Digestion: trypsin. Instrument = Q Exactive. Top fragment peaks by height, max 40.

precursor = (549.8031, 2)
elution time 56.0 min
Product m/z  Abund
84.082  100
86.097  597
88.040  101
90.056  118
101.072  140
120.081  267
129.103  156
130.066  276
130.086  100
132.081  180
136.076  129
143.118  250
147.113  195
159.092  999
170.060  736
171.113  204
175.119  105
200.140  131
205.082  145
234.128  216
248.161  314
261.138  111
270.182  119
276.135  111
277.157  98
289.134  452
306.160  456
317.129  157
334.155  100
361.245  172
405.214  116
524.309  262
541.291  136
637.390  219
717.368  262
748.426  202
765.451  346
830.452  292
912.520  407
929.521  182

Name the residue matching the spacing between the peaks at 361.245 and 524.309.
The peaks are 163.064 apart, matching tyrosine (Y) with residue mass 163.063.

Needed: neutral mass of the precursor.
Taking the proton mass 1.00728 off the m/z and then multiplying by 2 gives 1097.592 Da.

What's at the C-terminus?
Lysine, i.e. K.

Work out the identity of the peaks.
y1 +K (147.113), y2 +T (248.161), y3 +L (361.245), y4 +Y (524.309), y5 +I (637.390), y6 +Q (765.451), y7 +F (912.520), b2 +WF (334.155), y1-H2O (129.103), y1-NH3 (130.086), y6-NH3 (748.426), a2 (306.160), prec-NH3^2 (541.291), FQ internal (276.135), IY internal (277.157), QIY internal (405.214), imm K-NH3 (84.082), imm L/I (86.097), imm Q (101.072), imm F (120.081), imm Y (136.076), imm W (159.092)

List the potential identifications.
WFQIYLTK
Posterior probability: 99%
Alternatives: none in contention
Further peaks fit a co-eluting peptide: GIVLNEWLR (2+), giving b2 (171.113), y1 (175.119), b3 (270.182), y5 (717.368), y6 (830.452), y7 (929.521)